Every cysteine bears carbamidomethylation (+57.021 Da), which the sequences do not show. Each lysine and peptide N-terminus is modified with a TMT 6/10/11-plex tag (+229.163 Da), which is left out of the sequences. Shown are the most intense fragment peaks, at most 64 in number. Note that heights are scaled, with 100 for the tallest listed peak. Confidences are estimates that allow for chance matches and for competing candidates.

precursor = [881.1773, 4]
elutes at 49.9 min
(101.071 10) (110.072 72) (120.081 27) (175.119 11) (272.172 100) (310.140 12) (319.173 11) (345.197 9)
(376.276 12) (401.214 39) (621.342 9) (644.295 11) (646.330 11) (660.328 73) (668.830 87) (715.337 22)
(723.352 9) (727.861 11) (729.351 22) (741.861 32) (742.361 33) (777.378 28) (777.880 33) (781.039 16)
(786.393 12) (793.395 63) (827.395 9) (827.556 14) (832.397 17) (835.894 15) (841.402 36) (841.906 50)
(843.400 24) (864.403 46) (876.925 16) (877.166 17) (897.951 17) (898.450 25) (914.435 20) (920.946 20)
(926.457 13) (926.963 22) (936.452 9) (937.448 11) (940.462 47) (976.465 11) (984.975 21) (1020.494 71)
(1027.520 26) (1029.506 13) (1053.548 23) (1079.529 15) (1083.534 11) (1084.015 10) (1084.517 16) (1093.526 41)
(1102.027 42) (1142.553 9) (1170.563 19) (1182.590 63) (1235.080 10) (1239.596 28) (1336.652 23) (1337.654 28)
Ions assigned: none
Best match: unidentified

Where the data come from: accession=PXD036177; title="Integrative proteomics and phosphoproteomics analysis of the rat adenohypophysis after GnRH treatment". The sample analysed here came from Rattus norvegicus. Sample details: material: adenohypophysis; multiplexed conditions: negative control and GnRH (gonadorelin) treated. The digest was prepared with trypsin. How were the spectra acquired? On Q Exactive HF, using HCD.